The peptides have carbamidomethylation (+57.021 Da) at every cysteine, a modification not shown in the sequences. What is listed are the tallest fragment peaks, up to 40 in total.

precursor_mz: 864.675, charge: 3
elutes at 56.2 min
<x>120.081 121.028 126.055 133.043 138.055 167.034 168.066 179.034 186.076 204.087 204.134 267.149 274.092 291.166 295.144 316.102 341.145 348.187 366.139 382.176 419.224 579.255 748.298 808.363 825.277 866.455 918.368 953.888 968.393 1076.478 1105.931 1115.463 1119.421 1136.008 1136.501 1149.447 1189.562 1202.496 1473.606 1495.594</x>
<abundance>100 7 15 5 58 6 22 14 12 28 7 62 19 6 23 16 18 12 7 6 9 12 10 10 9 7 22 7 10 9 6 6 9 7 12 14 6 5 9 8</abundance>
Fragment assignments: 204.134: y2 +GK | 291.166: y3 +S | 348.187: y4 +G | 419.224: y5 +A | 579.255: y6 +C | 808.363: y8 +TQ | 968.393: y9 +C | 1115.463: y10 +F | 1202.496: y11 +S | 1473.606: y14 +PSS | 918.368: y18^2 | 953.888: y19^2 +A | 1105.931: y22^2 +SGC | 1149.447: y23^2 +S | 295.144: b2 +FF | 382.176: b3 +S | 1119.421: b11 | 267.149: a2 | 120.081: immonium F | 133.043: immonium C(cam)
Leading candidate: FFSSGCAPGADPSSSFCTQCAGSGK plus a sodium ion in place of a proton (+21.982 Da), site not determined
Confidence: 0.90

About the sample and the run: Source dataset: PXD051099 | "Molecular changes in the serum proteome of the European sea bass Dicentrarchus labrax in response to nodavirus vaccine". Species of origin: Dicentrarchus labrax. Recorded for this sample: material: blood serum. The peptides result from digestion with trypsin. The mass spectrometer was Orbitrap Exploris 480.